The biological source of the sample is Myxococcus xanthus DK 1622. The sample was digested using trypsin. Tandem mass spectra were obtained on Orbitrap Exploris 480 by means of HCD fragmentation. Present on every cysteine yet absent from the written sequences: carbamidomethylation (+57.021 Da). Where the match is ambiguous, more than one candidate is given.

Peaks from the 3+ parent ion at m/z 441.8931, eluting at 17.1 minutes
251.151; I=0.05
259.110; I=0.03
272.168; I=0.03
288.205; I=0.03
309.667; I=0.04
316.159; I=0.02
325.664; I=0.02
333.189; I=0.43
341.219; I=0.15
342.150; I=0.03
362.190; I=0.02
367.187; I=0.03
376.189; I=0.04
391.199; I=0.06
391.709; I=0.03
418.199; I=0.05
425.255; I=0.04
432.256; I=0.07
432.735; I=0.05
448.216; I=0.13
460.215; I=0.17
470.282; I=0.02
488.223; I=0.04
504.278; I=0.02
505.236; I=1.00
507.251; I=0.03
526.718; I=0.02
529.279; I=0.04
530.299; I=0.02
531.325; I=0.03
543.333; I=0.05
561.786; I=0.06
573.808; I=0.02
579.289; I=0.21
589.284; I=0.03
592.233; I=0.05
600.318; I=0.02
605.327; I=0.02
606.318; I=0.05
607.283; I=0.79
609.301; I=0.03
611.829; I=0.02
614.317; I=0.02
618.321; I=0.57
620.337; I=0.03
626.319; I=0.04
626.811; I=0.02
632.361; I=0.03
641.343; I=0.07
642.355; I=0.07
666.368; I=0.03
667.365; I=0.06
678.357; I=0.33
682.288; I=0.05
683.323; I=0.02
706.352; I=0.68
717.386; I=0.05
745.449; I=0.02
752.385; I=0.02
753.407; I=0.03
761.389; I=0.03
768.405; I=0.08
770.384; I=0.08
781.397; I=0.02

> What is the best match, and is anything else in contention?
RDTSFVLGDGTR - 99%

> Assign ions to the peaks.
309.667 is y6(2+) | 316.159 is y3-NH3 | 333.189 is y3 | 432.735 is y8(2+) | 448.216 is y4 | 460.215 is b4 | 505.236 is y5 | 579.289 is a5 | 607.283 is b5 | 618.321 is y6 | 678.357 is a6 | 706.352 is b6 | 717.386 is y7

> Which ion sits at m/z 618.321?
The peak at m/z 618.321 comes from y6, that is, the last 6 residues (LGDGTR), charge 1+.

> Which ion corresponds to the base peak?
m/z: 505.236 | Ion: y5 | Description: the last 5 residues (GDGTR), charge 1+

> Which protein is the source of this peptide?
DUF1521 domain-containing protein (MXAN_2458, Q1D9J5), residues 154 to 165.